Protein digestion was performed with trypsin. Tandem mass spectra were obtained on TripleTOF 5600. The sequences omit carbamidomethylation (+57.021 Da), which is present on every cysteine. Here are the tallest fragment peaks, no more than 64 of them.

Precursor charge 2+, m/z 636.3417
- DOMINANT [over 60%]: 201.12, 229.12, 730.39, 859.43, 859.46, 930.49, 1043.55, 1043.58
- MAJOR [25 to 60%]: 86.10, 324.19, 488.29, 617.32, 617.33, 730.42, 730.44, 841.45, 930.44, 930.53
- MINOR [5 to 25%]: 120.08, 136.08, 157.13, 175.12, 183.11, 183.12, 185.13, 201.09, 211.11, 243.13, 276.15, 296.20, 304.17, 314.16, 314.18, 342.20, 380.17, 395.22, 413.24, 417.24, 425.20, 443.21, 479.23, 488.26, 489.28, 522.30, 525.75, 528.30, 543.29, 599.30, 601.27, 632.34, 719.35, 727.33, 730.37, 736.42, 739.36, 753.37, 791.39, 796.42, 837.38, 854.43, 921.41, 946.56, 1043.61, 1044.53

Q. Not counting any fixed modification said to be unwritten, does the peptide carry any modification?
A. Modifications to report: none.

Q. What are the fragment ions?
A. y8+ = 930.49; y7+ = 859.46; a2+ = 201.12; b2+ = 229.12; y9+ = 1043.58; y5+ = 617.33; b3-H2O+ = 324.19; y6+ = 730.42; L/I immonium = 86.10; y4+ = 488.29; y7-H2O+ = 841.45; AE internal = 201.09; y1+ = 175.12; b4+ = 413.24; b3+ = 342.20; y3+ = 417.24; b2-H2O+ = 211.11; b4-H2O+ = 395.22; y9++ = 522.30; y2+ = 304.17

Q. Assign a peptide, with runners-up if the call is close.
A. EVLAELEALER
ID confidence: secure, 99%

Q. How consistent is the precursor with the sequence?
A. -6.3 ppm, based on a calculated m/z of 636.3457.